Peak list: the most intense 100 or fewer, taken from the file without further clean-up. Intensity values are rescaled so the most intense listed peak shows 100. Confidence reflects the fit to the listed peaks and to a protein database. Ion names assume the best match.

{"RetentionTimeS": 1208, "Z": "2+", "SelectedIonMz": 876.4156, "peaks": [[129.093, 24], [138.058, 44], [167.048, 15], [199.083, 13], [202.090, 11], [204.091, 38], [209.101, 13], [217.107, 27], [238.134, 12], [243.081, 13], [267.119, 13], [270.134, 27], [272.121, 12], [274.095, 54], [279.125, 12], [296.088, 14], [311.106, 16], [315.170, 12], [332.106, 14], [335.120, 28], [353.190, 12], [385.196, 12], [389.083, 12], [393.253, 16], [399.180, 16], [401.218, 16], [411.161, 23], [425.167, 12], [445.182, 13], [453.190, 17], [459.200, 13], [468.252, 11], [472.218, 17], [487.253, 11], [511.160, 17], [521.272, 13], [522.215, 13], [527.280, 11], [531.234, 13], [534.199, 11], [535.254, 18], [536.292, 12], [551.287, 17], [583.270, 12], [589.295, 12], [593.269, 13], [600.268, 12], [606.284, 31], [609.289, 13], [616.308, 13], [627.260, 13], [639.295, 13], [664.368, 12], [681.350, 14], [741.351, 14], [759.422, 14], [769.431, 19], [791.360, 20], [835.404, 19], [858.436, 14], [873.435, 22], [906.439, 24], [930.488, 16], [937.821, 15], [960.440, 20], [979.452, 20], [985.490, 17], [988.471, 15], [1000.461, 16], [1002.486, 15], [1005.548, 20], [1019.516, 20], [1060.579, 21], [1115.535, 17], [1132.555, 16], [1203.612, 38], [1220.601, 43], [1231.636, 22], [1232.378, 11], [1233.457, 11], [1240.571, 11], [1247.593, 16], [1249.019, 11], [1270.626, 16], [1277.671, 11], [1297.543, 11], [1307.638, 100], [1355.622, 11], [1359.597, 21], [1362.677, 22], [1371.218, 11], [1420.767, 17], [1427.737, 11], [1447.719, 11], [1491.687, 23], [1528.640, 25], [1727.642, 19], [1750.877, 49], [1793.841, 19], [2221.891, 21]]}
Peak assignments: y7 = 906.44 | y8 +V = 1005.55 | y10 +SQ = 1220.60 | y11 +S = 1307.64 | y12 +L = 1420.77 | b3 +EDS = 332.11 | b4 +L = 445.18 | b9 = 1002.49 | b11 +TQ = 1231.64 | b11++ = 616.31 | b12 +M = 1362.68 | b13 +E = 1491.69 | y8-NH3 = 988.47 | y9-H2O = 1115.54 | y10-NH3 = 1203.61 | b9-NH3 = 985.49 | int(SQV) = 315.17
Candidates, best first: {"EDSLSSQVRTQMELE": "99%"}
Mods: none | Chemical formula: C70H118N20O30S | Calculated mass: 1750.8043 Da | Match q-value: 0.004 | Organism: Homo sapiens | Order taken from the database: E1-S3, S6-Q7, T10-Q11, L14-E15

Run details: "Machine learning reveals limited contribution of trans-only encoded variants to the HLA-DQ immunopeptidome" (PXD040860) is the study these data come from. The sample material stems from Homo sapiens. Recorded for this sample: run type: fraction series; strain: IHW09013; material: HLA-homozygous B lymphoblastoid cells; medium: RPMI with 15% fetal bovine serum and sodium pyruvate; extract: HLA-DQ-bound peptides (SPVL3 antibody affinity eluate); fraction: RP-HPLC fraction 20. Data were acquired on peptides that had not been treated with a protease. Acquisition was done on TripleTOF 5600.